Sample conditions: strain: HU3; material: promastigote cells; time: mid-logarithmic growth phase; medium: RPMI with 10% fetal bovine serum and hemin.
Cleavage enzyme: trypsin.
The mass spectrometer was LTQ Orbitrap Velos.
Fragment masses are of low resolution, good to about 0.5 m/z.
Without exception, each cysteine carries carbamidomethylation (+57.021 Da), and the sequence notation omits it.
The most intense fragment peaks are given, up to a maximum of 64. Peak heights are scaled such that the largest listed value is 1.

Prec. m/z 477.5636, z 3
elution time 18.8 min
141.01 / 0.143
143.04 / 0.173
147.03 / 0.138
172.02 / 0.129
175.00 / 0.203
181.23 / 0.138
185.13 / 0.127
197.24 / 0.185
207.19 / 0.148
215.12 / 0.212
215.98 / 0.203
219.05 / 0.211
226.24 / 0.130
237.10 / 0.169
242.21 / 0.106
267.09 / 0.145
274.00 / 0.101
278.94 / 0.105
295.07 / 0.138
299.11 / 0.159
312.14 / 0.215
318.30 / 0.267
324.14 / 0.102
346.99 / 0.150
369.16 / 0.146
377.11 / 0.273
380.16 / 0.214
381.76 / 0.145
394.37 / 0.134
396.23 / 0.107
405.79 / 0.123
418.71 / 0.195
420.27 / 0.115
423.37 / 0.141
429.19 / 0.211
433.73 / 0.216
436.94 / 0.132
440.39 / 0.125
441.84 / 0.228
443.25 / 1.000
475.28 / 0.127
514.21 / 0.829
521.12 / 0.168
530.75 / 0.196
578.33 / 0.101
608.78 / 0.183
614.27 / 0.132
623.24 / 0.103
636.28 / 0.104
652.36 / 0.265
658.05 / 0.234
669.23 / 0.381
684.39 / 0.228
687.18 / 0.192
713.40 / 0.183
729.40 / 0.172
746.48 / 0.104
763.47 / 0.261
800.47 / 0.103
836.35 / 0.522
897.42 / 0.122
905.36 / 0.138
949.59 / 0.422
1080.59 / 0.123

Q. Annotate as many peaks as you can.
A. 175.00 (y1 +R); 312.14 (y2 +H); 443.25 (y3 +M); 514.21 (y4 +A); 836.35 (y7 +GQH); 418.71 (y7++); 949.59 (y8 +L); 475.28 (y8++); 652.36 (b6); 295.07 (y2-NH3)

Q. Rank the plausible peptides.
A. SQHELGQHAMHR, probability 0.99

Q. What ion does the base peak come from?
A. mz=443.25; ion=y3; description=the last 3 residues (MHR), charge 1+

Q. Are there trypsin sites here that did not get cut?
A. Missed cleavages: none.

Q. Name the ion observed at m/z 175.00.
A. The m/z 175.00 peak is y1, meaning the last residue (R), charge 1+.

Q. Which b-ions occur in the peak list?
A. b6.